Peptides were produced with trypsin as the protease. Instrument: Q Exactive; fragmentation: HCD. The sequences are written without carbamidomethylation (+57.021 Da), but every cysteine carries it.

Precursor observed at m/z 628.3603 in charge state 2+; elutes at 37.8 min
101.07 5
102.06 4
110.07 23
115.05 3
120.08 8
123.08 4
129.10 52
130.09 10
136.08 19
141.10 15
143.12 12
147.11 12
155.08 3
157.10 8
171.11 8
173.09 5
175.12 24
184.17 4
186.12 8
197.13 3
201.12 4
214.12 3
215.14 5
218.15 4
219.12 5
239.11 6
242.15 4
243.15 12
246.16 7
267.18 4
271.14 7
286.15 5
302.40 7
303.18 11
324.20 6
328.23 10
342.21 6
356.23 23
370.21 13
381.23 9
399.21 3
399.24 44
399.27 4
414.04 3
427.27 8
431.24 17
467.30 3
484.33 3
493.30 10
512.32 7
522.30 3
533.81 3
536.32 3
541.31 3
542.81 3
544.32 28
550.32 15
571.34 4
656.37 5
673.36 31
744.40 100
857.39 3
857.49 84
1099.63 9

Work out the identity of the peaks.
| m/z | ion |
|---|---|
| 175.12 | y(1) +R |
| 303.18 | y(2) +Q |
| 431.24 | y(3) +Q |
| 544.32 | y(4) +L |
| 673.36 | y(5) +E |
| 744.40 | y(6) +A |
| 857.49 | y(7) +L |
| 1099.63 | y(8) +K[GG] |
| 550.32 | y(8)++ |
| 157.10 | b(2) +GV |
| 399.24 | b(3) +K[GG] |
| 512.32 | b(4) +L |
| 286.15 | y(2)-NH3 |
| 381.23 | b(3)-H2O |
| 129.10 | a(2) |
| 484.33 | a(4) |
| 242.15 | int LQ |
| 328.23 | int K[GG]L-CO |
| 342.21 | int VK[GG] |
| 356.23 | int K[GG]L |
| 370.21 | int LQQ |
| 427.27 | int K[GG]LA |
| 101.07 | imm. Q |
| 102.06 | imm. E |

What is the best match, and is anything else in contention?
GVK[GG]LAELQQR
Confidence in the match: almost certain, 99%